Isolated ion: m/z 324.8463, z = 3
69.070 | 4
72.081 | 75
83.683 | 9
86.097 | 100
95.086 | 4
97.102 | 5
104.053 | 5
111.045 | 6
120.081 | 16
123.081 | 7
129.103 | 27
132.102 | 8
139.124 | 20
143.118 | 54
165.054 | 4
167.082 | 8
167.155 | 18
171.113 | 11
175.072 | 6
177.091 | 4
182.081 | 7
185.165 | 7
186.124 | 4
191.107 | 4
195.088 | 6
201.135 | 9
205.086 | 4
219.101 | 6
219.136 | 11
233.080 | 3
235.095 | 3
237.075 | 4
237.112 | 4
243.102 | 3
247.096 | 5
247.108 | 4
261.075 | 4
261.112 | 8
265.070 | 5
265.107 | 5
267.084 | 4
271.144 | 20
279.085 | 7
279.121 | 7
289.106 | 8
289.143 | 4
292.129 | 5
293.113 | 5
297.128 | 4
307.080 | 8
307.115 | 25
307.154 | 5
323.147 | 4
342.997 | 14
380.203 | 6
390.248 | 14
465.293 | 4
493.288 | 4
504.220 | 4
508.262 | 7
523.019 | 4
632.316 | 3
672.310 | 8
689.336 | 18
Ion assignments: 182.081 y1 +Y, 504.220 y4 +GHQ, 632.316 y5 +K, 689.336 y6 +G, 171.113 b2 +AV, 292.129 y2-H2O, 293.113 y2-NH3, 672.310 y6-NH3, 143.118 a2, 186.124 int GK, 195.088 int GH, 323.147 int GHQ, 380.203 int GKGH, 72.081 immonium V, 86.097 immonium L/I
Likeliest peptide: AVLGKGHQY
Certainty: confident
Lower-ranked matches: nothing close
Monoisotopic mass: 971.5189 Da
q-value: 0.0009
Protein: Nuclear pore complex protein Nup160 (NUP160, Q12769)
Protein positions: 1360-1368
Organism: Homo sapiens
Precursor neutral mass: 971.517 Da

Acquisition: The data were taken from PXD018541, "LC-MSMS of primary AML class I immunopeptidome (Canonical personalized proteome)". Material from Homo sapiens was analysed. Conditions of this sample: material: leukemic blasts; clinical group: acute myeloid leukemia; extract: MHC class I peptides. No protease digestion was performed before the peptides were measured. Spectra from Q Exactive HF.